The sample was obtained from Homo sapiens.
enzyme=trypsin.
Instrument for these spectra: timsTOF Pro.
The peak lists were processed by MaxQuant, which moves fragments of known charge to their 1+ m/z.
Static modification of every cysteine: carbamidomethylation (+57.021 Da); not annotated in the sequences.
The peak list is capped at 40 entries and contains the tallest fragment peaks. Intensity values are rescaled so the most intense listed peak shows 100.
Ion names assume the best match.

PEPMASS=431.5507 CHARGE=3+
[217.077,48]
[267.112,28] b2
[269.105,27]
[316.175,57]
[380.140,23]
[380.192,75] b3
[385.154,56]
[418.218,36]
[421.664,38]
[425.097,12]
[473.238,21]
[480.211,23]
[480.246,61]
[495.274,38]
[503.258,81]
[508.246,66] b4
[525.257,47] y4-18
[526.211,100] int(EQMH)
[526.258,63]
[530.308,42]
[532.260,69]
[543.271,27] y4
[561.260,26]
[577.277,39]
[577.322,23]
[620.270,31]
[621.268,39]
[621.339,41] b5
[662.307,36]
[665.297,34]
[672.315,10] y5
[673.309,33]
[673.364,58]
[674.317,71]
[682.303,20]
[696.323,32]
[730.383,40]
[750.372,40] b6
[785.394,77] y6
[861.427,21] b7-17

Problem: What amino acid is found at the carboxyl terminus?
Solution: Lysine [K].

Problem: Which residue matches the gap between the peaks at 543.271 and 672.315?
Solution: The gap is 129.044, which matches glutamate (E), residue mass 129.043.

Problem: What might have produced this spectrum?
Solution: HELQLEQMHK (prob. 0.99)